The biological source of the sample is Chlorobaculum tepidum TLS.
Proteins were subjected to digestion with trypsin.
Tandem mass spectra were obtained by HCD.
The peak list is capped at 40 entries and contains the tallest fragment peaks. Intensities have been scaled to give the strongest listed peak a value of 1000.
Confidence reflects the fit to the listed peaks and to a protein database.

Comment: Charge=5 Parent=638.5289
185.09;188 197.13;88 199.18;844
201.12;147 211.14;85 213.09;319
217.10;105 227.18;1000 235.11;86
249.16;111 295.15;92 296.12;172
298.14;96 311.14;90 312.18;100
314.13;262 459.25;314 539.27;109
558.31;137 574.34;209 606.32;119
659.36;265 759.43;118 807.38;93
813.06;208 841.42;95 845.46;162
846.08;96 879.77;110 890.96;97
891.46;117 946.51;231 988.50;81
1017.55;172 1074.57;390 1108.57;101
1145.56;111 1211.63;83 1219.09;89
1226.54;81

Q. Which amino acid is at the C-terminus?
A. R, that is, arginine.

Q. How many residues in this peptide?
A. 29 residues long.

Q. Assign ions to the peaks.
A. [(312.18, "y2 +HR"), (459.25, "y3 +F"), (558.31, "y4 +V"), (659.36, "y5 +T"), (845.46, "y7 +SV"), (946.51, "y8 +T"), (1017.55, "y9 +A"), (1074.57, "y10 +G"), (1211.63, "y11 +H"), (606.32, "y11^2"), (841.42, "y15^2"), (890.96, "y16^2 +V"), (1145.56, "y21^2"), (1219.09, "y22^2 +F"), (813.06, "y22^3"), (846.08, "y23^3 +V"), (879.77, "y24^3 +T"), (227.18, "b2 +IL"), (295.15, "y2-NH3"), (199.18, "a2"), (185.09, "internal PD-CO"), (201.12, "internal TV"), (211.14, "internal LP"), (213.09, "internal PD"), (296.12, "internal PDT-H2O"), (314.13, "internal PDT"), (891.46, "y16^2 iso1")]

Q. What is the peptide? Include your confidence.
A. ILLPDTVFDEAGHVENINHGATSVTVFHR (prob. 0.99)

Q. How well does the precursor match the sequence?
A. The mass error is +1.0 ppm, as the calculated m/z is 638.5283.

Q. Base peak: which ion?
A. mz=227.18; ion=b2; description=the first 2 residues (IL), charge 1+